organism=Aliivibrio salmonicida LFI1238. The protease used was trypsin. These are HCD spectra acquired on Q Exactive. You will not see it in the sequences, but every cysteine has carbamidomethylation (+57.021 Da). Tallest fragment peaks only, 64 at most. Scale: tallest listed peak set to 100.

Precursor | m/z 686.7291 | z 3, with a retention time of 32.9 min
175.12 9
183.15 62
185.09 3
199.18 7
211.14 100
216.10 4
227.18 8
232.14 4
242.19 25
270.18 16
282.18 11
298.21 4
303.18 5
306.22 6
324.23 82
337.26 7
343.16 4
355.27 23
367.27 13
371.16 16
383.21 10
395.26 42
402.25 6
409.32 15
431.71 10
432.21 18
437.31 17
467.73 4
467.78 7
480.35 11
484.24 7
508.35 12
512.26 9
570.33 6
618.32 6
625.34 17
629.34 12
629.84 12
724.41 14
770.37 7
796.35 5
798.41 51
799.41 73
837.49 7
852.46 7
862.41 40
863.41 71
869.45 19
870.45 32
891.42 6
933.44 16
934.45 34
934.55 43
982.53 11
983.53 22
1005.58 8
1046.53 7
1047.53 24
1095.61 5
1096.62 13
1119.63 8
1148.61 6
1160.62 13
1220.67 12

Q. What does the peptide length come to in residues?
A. 19 amino acid residues.

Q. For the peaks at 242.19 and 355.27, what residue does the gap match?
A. The spacing comes out at 113.08. That corresponds to leucine or isoleucine (L/I), residue mass 113.08.

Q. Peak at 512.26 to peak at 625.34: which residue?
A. The gap comes to 113.08. The residue that fits is leucine or isoleucine (L/I), residue mass 113.08.

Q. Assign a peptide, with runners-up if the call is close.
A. LKIPSGEITNAPLVLEHAR
Confidence in the match: high, 99%
Other possibilities: none in contention

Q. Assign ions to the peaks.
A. 934.55 y8, 242.19 b2, 355.27 b3, 625.34 y5, 270.18 b5^2+, 724.41 y6, 1220.67 y11, 383.21 y3, 512.26 y4, 175.12 y1, 1005.58 y9, 1119.63 y10, 337.26 b3-18, 852.46 y16^2+, 467.78 y8^2+, 837.49 y7
Probably co-isolated: LPLLAPM[Oxidation]SEVAGR (2+), giving 211.14 b2, 232.14 y2, 303.18 y3, 324.23 b3, 402.25 y4, 437.31 b4, 508.35 b5, 618.32 y6, 862.41 y8, 933.44 y9, 1046.53 y10